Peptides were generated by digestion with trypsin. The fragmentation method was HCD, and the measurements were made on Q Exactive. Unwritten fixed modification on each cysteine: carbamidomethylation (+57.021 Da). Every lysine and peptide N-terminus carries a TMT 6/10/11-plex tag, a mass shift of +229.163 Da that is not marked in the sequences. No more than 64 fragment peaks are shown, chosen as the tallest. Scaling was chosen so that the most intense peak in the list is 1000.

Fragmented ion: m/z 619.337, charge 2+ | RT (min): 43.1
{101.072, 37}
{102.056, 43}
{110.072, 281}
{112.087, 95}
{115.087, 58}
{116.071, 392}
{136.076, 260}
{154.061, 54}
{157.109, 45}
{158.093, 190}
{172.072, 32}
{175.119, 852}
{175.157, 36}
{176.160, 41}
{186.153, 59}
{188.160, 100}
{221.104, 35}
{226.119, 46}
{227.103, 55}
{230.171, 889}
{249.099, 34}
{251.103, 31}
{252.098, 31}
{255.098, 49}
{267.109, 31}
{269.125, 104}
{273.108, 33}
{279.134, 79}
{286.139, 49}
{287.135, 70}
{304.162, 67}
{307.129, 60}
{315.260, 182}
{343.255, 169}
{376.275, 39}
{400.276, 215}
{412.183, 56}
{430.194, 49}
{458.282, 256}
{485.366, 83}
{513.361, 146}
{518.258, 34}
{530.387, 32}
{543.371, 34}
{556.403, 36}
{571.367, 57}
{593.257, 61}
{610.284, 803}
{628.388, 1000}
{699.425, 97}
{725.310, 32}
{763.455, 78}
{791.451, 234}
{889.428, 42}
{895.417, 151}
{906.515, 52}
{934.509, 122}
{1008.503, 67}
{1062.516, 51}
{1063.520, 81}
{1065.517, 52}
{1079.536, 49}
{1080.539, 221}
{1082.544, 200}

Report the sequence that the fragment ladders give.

The precursor ion (m/z 619.337, charge 2+) has a neutral mass of 1236.659 Da.

We read the y series from the C-terminus, starting from water plus a proton (19.018):
y1 175.119: +156.101 = R
y2 304.162: +129.043 = E
y ion 610.284: +306.122 = a gap of unknown composition
y ion 725.310: +115.026 = D
y ion 895.417: +170.107 = maybe A + V, or G + L/I; order not shown
From the last y ion up to MH+: 342.25 = L/I with the terminal +229.16

b ladder from the N-terminus, baseline proton = 1.007:
b1 343.255: +342.248 = L/I with the terminal +229.16
b2 400.276: +57.021 = G
b3 513.361: +113.085 = L/I
b4 628.388: +115.027 = D
b5 791.451: +163.063 = Y
b6 934.509: +143.058 = E(+14.02)
Whole peptide (MH+, less water) minus the last b ion: 285.15 = maybe E + R, or V + W; order not shown

Assigned peptide LGLDYE(+14.02)ER, theoretical mass 1236.655 Da. The mass differences alone cannot distinguish L from I.

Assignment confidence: 90%
Explained peaks:
| m/z | ion |
|---|---|
| 175.119 | y1 |
| 304.162 | y2 |
| 610.284 | y4 |
| 725.310 | y5 |
| 895.417 | y7 |
| 343.255 | b1 |
| 400.276 | b2 |
| 513.361 | b3 |
| 628.388 | b4 |
| 791.451 | b5 |
| 934.509 | b6 |
| 157.109 | y1-18 |
| 158.093 | y1-17 |
| 287.135 | y2-17 |
| 430.194 | y3-17 |
| 593.257 | y4-17 |
| 315.260 | a1 |
| 485.366 | a3 |
| 763.455 | a5 |
| 906.515 | a6 |
| 255.098 | int(E(+14.02)E-18) |
| 273.108 | int(E(+14.02)E) |
| 279.134 | int(YE(+14.02)-28) |
| 286.139 | int(GLD) |
| 307.129 | int(YE(+14.02)) |
| 102.056 | Imm-E |
| 112.087 | Imm-R-17 |
| 136.076 | Imm-Y |
| 230.171 | cleaved tag |